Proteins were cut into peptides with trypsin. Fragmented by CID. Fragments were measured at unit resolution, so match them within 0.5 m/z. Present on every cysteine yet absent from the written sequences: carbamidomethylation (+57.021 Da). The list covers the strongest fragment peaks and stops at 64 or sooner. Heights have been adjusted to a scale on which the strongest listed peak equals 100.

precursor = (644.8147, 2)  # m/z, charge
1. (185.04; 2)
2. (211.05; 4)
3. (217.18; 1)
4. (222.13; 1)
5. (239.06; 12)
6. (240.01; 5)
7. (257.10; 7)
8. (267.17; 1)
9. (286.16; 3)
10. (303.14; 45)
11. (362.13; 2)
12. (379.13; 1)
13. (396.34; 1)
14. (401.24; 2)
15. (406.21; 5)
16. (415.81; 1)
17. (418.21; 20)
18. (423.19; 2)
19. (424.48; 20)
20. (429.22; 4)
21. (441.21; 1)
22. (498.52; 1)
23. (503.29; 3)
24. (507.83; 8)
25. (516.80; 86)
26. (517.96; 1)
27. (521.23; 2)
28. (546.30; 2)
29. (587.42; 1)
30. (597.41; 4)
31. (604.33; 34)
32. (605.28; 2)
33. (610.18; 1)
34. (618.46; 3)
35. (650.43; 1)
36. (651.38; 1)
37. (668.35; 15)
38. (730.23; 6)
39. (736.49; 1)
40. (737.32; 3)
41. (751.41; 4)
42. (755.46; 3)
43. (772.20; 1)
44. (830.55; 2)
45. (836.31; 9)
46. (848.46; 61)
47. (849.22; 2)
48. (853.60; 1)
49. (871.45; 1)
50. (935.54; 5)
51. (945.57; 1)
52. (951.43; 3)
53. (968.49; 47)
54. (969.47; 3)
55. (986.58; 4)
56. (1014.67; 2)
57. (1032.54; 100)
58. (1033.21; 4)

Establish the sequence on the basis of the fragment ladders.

Neutral mass 1287.615 Da (precursor m/z 644.8147, 2+).

Take water plus a proton (19.018) as the start and read the y series from the C-terminus:
y2 303.14: +284.12 = possibly F + H, or H + M(+15.99), or K/Q + R (order not shown)
y3 418.21: +115.07 = D
y 604.33: +186.12 = possibly W, or A + D, or E + G, or S + V (order not shown)
y 751.41: +147.08 = F
y 848.46: +97.05 = P
y 935.54: +87.08 = S
y 1032.54: +97.00 = P
Beyond the last y ion, up to the whole peptide (MH+): 256.08 = a mass that would fit K/Q + K/Q

b series, N-terminal residue first, counted from a proton (1.007):
b2 257.10: +256.09 = a mass that would fit K/Q + K/Q
b 871.45: +614.35 = an unassigned stretch
b 986.58: +115.13 = D
Beyond the last b ion, up to the whole peptide (MH+, less water): 284.03 = possibly F + H, or H + M(+15.99), or K/Q + R (order not shown)

These steps get as far as <256.09>PSPF<186.12>D<284.12>, leaving the gaps open.

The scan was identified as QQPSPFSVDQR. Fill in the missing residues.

QQ accounts for the 256.09 gap (calc. 256.117).
SV accounts for the 186.12 gap (calc. 186.100).
QR accounts for the 284.12 gap (calc. 284.160).
Whole peptide: calculated 1287.621 Da, measured 1287.615.

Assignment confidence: 0.99
Marked peaks: 1032.54 [y9] | 516.80 [y9++] | 848.46 [y7] | 968.49 [b9-H2O] | 303.14 [y2] | 604.33 [y5] | 418.21 [y3] | 668.35 [b6-NH3] | 239.06 [b2-H2O] | 507.83 [y9-H2O++] | 257.10 [b2] | 935.54 [y8] | 751.41 [y6] | 986.58 [b9] | 755.46 [b7-NH3] | 286.16 [y2-NH3] | 830.55 [y7-H2O] | 401.24 [y3-NH3] | 605.28 [y5 isotope] | 871.45 [b8]